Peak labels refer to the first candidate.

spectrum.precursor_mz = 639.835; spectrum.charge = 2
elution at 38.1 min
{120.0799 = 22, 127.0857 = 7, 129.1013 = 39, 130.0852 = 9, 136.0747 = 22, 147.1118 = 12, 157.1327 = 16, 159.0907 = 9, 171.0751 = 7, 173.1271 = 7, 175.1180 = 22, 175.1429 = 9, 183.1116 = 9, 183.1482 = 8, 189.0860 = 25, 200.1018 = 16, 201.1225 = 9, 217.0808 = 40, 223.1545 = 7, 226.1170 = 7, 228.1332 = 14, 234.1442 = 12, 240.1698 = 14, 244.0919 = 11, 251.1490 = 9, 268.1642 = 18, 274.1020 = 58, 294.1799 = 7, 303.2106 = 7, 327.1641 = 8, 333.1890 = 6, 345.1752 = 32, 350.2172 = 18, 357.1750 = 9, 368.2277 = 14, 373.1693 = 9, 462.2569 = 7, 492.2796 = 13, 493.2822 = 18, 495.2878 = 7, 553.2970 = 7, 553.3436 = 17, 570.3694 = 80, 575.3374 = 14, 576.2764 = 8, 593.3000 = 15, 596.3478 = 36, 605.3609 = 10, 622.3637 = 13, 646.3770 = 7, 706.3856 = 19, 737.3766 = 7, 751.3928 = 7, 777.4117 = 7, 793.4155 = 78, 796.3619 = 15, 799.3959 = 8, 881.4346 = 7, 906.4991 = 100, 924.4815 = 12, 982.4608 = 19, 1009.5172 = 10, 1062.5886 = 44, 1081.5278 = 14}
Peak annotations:
350.2172,y2
593.3000,y4
706.3856,y5
793.4155,y6
906.4991,y7
1062.5886,y9
217.0808,b2
274.1020,b3
373.1693,b4
333.1890,y2-NH3
576.2764,y4-NH3
189.0860,a2
345.1752,a4
357.1750,internal-LNE
120.0799,imm F
Peptide matches:
1) SEGVISLNEFR[Dimethyl]: tentative, 40%
Measured neutral mass: 1277.655 Da

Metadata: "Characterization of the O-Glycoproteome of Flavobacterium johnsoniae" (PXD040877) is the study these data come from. The sample originates from Flavobacterium johnsoniae UW101. Digestion was done with trypsin. Note that the instrument was Orbitrap Fusion Lumos.